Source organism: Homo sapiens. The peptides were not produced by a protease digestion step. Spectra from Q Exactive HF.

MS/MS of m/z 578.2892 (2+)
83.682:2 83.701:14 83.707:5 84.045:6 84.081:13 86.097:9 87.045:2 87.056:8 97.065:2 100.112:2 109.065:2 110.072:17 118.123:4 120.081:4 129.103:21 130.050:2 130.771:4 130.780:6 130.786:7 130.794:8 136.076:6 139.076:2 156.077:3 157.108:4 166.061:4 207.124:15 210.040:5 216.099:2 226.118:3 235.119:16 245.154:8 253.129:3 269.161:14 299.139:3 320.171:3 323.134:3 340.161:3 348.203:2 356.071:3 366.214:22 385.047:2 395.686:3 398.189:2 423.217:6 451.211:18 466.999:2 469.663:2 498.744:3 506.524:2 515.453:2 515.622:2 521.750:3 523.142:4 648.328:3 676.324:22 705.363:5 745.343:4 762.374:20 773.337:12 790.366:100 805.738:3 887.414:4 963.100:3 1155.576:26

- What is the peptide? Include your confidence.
  RYMPQNPHI
Confidence: near certain

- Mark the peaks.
  269.161	y_2+
366.214	y_3+
705.363	y_6+
320.171	b_2+
451.211	b_3+
676.324	b_5+
790.366	b_6+
395.686	b_6++
887.414	b_7+
348.203	y_3-H2O+
773.337	b_6-NH3+
423.217	a_3+
648.328	a_5+
762.374	a_6+
1155.576	precursor+
207.124	PH-CO internal
226.118	PQ internal
235.119	PH internal
340.161	PQN internal
84.045	imm Q-NH3
86.097	imm L/I
87.056	imm N
110.072	imm H
136.076	imm Y